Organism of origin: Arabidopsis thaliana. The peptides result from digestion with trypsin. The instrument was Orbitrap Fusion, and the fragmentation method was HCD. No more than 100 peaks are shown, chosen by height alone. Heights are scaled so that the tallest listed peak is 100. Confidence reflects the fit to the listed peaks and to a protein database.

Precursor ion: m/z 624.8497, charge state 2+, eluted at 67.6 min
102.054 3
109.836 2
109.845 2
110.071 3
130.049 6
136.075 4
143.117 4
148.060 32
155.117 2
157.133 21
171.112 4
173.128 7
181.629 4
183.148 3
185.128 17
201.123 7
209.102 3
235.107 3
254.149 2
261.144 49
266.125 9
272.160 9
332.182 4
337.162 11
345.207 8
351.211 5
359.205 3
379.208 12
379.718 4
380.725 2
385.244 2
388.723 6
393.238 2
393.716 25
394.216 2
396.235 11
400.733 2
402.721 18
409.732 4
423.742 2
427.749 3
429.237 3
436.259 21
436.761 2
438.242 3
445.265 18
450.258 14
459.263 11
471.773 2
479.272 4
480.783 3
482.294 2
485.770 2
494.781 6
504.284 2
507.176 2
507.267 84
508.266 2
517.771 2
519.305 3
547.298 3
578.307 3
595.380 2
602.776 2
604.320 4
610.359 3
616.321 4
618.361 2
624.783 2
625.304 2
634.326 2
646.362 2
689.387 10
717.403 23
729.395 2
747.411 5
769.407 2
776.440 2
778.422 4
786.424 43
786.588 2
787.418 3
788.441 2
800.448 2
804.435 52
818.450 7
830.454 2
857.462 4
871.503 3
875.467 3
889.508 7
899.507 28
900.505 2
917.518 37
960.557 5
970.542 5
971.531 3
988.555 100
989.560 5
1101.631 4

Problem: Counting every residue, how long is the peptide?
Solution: 12 residues.

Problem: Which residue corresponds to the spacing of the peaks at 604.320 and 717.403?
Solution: The spacing of 113.083 matches leucine or isoleucine (L/I), whose residue mass is 113.084.

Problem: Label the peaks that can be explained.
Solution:
ion	m/z
y1 +E	148.060
y2 +I	261.144
y3 +A	332.182
y4 +I	445.265
y9^2+	504.284
b2 +AV	171.112
b4 +AH	379.208
b5 +Q	507.267
b6 +P	604.320
b7 +I	717.403
b7^2+	359.205
b8 +S	804.435
b8^2+	402.721
b9 +I	917.518
b9^2+	459.263
b10 +A	988.555
b10^2+	494.781
b11 +I	1101.631
y1-H2O	130.049
b8-H2O	786.424
b8-H2O^2+	393.716
b9-H2O	899.507
b9-H2O^2+	450.258
b10-H2O	970.542
b10-NH3	971.531
a2	143.117
a4	351.211
a5	479.272
a8	776.440
a10	960.557
IA-CO internal	157.133
IS-CO internal	173.128
IA internal	185.128
IS internal	201.123
AH internal	209.102
SIA-H2O internal	254.149
HQ internal	266.125
SIA internal	272.160
AHQ internal	337.162
ISIA internal	385.244
PISIA internal	482.294
PISIAI internal	595.380
immonium E	102.054
immonium H	110.071
b8-H2O^2+ isotope	394.216
b5 isotope	508.266
b9-H2O isotope	900.505
b10 isotope	989.560

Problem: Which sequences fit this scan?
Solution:
1. AVAHQPISIAIE	0.99

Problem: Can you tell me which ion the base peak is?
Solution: m/z 988.555 is identified as b10, representing the first 10 residues (AVAHQPISIA), charge 1+.

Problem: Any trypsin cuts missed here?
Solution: No site was missed.

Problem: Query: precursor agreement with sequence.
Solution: Since the calculated m/z is 624.8510, the error works out to -2.0 ppm.

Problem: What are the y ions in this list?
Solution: y1, y2, y3, y4 and y9.